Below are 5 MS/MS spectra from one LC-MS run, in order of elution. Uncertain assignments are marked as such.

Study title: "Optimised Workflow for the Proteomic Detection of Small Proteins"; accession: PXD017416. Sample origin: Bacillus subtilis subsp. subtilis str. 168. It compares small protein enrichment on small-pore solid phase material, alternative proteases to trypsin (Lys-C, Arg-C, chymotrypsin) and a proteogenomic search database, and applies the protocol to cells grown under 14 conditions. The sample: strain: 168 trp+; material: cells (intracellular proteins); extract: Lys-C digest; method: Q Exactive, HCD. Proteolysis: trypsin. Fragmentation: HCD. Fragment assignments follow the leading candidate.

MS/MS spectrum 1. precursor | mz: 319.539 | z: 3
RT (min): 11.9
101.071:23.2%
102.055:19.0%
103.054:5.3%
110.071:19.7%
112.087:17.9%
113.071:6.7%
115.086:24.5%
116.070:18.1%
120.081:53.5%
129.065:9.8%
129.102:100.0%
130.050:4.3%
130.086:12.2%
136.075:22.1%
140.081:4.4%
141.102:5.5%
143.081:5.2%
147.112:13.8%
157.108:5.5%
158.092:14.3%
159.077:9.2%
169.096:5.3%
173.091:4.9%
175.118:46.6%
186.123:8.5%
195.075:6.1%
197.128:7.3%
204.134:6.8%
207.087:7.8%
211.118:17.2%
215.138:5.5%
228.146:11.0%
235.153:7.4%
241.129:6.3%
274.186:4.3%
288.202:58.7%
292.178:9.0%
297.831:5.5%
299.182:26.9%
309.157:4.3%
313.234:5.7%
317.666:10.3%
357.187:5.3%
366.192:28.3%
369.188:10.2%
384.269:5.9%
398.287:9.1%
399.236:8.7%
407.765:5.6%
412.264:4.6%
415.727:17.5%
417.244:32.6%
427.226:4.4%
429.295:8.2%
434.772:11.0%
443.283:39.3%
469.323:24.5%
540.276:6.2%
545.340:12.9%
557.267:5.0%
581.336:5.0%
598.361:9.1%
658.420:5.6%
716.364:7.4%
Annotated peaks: 175.118 (y1); 288.202 (y2); 417.244 (y3); 545.340 (y4); 658.420 (y5); 407.765 (y6^2); 443.283 (y7^2); 143.081 (b2); 299.182 (b3); 412.264 (b4); 157.108 (y1-H2O); 158.092 (y1-NH3); 399.236 (y3-H2O); 434.772 (y7-NH3^2); 115.086 (a2); 384.269 (a4); 398.287 (int(RIK)); 469.323 (int(ARIK)); 102.055 (immonium E); 112.087 (immonium R-NH3)
Assignment: AARIKEIR
Reliability: confident, 99%
PTMs: none | Cleavages seen: 7 of 7 | Taxon: Bacillus subtilis

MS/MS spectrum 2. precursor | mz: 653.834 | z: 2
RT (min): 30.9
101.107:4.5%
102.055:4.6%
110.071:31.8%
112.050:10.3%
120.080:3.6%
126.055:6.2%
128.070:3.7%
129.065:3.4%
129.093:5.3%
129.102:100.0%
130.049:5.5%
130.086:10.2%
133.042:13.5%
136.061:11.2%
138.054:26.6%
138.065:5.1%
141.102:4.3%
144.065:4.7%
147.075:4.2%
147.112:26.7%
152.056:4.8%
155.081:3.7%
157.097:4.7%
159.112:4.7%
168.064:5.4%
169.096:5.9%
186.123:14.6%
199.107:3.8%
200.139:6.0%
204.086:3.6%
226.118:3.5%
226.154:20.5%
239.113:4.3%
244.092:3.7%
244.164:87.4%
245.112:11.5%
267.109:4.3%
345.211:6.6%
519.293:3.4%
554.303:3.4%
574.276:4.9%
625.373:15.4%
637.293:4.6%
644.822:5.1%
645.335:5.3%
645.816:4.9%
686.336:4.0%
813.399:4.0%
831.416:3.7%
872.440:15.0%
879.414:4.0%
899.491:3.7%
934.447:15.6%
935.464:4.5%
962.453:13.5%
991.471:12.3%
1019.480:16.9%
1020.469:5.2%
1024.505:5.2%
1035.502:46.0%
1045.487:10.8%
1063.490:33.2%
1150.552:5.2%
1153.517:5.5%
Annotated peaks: 147.112 (y1); 244.164 (y2); 345.211 (y3); 1150.552 (y10); 157.097 (b2); 574.276 (b5); 831.416 (b8); 962.453 (b9); 1063.490 (b10); 130.086 (y1-NH3); 226.154 (y2-H2O); 813.399 (b8-H2O); 1045.487 (b10-H2O); 129.102 (a2); 1035.502 (a10); 644.822 (precursor-H2O^2); 199.107 (int(TP)); 101.107 (immonium K); 133.042 (immonium C(cam))
Assignment: GVC[+57.0215]TRVGTMTPK
Reliability: probable, 90%
PTMs: carbamidomethylation on C3 | Cleavages seen: 6 of 11 | Taxon: Bacillus subtilis

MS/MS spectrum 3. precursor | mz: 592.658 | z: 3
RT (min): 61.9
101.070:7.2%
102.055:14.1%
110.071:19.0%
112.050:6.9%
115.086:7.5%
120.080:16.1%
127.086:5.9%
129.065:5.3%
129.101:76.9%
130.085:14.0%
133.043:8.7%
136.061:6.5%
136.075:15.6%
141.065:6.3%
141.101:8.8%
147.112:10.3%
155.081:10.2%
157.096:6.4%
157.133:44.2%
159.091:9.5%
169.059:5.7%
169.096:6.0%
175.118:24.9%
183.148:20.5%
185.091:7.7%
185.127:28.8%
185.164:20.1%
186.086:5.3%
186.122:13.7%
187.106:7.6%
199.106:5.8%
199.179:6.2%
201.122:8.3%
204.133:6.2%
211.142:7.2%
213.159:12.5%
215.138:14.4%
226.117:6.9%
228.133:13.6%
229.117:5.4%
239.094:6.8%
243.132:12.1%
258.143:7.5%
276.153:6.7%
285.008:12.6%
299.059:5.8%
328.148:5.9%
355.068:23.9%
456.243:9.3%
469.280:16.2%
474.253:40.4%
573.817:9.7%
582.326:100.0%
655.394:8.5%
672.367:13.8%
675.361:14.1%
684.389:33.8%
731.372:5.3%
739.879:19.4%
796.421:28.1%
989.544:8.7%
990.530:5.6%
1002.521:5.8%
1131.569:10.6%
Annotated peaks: 175.118 (y1); 469.280 (y7^2); 582.326 (y9^2); 675.361 (y11^2); 739.879 (y12^2); 796.421 (y13^2); 185.127 (b2); 573.817 (y9-NH3^2); 731.372 (y12-NH3^2); 157.133 (a2); 102.055 (immonium E); 136.075 (immonium Y)
Assignment: ALLEADPEYRTTLKR
Reliability: probable, 90%
PTMs: none | Cleavages seen: 6 of 14 | Taxon: Bacillus subtilis

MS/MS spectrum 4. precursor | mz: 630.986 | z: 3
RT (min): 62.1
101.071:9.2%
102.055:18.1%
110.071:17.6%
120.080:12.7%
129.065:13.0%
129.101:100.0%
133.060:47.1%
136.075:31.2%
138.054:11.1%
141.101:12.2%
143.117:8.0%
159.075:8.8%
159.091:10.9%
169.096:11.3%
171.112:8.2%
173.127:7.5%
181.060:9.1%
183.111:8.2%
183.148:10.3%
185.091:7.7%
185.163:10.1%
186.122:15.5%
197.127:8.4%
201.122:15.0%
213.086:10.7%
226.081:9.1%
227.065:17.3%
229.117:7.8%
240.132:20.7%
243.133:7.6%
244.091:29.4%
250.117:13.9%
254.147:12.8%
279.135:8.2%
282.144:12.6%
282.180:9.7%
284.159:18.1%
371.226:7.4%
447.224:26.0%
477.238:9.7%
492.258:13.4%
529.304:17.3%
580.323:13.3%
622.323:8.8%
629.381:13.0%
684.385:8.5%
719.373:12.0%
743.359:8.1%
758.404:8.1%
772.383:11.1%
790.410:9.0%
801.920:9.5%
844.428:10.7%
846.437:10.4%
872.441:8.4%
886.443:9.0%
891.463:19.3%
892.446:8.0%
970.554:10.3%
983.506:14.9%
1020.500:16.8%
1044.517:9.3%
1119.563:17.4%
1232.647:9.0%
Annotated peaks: 1020.500 (y10); 1119.563 (y11); 243.133 (b2); 529.304 (b5); 772.383 (b8); 844.428 (b17^2); 129.101 (y1-H2O); 186.122 (y2-H2O); 872.441 (y18-H2O^2); 102.055 (a1)
Assignment: EITKGGADVVIDAVGM[+15.9949]DGK
Reliability: unlikely, 25%

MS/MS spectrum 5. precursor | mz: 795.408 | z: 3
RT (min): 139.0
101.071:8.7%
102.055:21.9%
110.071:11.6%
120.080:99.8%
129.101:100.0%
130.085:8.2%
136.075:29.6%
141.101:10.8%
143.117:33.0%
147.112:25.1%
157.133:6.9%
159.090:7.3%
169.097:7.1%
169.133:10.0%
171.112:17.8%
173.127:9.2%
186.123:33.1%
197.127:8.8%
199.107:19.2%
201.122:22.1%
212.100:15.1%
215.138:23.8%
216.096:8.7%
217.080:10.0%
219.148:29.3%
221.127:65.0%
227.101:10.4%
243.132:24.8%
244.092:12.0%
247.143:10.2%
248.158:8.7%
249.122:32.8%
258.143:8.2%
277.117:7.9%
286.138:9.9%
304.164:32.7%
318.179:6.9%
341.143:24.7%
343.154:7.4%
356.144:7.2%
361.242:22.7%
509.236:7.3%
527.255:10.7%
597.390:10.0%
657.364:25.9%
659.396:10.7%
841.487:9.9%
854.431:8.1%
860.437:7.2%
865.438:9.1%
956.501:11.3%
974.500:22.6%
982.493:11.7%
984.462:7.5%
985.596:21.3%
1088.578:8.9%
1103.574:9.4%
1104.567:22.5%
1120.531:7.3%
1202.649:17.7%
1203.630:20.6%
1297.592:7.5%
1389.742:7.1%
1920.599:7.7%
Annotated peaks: 147.112 (y1); 248.158 (y2); 361.242 (y3); 659.396 (y6); 1202.649 (y11); 249.122 (b2); 1297.592 (b11); 129.101 (y1-H2O); 130.085 (y1-NH3); 221.127 (a2); 101.071 (immonium Q); 102.055 (immonium E); 120.080 (immonium F)
Assignment: TFELEFAKDTDLSEVQAVLTK
Reliability: probable, 85%
PTMs: none | Cleavages seen: 7 of 20 | Taxon: Bacillus subtilis